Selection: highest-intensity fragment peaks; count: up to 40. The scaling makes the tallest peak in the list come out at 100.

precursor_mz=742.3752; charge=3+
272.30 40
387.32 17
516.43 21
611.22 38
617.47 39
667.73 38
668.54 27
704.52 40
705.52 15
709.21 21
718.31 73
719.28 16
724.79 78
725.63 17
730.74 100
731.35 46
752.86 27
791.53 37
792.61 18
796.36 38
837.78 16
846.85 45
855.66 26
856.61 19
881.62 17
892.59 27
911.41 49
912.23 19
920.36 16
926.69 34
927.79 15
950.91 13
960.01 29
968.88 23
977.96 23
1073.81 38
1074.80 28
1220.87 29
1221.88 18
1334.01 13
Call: QGLISADGLAFFLTSSTEDPR 99%
PTMs: none
Intensity explained: 68%
Fragment assignments: 718.31 is b(14) 2+ | 911.41 is b(18)-H2O 2+ | 846.85 is b(17)-H2O 2+ | 272.30 is y(2) | 704.52 is y(6) | 617.47 is y(5) | 611.22 is b(12) 2+ | 667.73 is b(13) 2+ | 1073.81 is b(11) | 796.36 is b(16)-H2O 2+ | 791.53 is y(7) | 926.69 is b(10) | 1220.87 is b(12) | 1074.80 is b(11) iso1 | 752.86 is b(15)-H2O 2+ | 892.59 is y(8) | 855.66 is b(9) or b(17) 2+ | 977.96 is b(19) 2+ | 968.88 is b(19)-H2O 2+ | 516.43 is y(4) | 709.21 is b(14)-H2O 2+ | 1221.88 is b(12) iso1 | 792.61 is y(7) iso1 | 387.32 is y(3) | 920.36 is b(18) 2+ | 705.52 is y(6) iso1 | 927.79 is b(10) iso1 | 1334.01 is b(13)

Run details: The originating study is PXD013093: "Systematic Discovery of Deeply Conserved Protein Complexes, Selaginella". Source organism: Selaginella moellendorffii. Proteins were subjected to digestion with trypsin. The spectra were recorded on Orbitrap Fusion Lumos. Low-resolution MS/MS; allow 0.5 m/z on fragment masses.